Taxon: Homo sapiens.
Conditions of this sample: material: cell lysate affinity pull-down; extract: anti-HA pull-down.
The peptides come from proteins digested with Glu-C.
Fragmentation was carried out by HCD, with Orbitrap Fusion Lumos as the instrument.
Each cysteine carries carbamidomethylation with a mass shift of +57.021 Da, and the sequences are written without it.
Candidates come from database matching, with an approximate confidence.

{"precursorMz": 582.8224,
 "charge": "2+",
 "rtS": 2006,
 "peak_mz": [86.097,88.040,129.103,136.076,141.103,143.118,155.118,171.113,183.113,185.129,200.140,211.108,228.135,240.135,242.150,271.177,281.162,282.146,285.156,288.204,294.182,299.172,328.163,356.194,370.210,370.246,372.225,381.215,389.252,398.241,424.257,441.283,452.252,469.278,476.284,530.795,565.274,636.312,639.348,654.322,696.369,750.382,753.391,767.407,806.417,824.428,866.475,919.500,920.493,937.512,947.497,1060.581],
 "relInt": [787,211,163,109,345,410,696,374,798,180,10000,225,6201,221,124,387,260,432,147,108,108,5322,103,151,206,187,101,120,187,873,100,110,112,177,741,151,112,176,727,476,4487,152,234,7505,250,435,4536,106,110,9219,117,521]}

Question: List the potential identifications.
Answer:
  NIAVAGYSTRL (secure, 99%)

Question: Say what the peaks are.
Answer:
86.097: Imm-L/I
136.076: Imm-Y
143.118: AV-CO internal
171.113: AV internal
185.129: IA internal
200.140: a2
211.108: b2-NH3
228.135: b2
242.150: AVA internal
271.177: a3
281.162: b3-H2O
282.146: b3-NH3
288.204: y2
299.172: b3
370.246: a4
372.225: y3-NH3
381.215: b4-NH3
389.252: y3
398.241: b4
441.283: a5
452.252: b5-NH3
469.278: b5
476.284: y4
639.348: y5
696.369: y6
750.382: y7-NH3
767.407: y7
866.475: y8
919.500: y9-H2O
920.493: y9-NH3
937.512: y9

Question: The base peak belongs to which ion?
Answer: m/z 200.140 is identified as a2, representing the first 2 residues (NI), charge 1+, minus CO.

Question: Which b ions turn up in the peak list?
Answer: b2, b3, b4 and b5.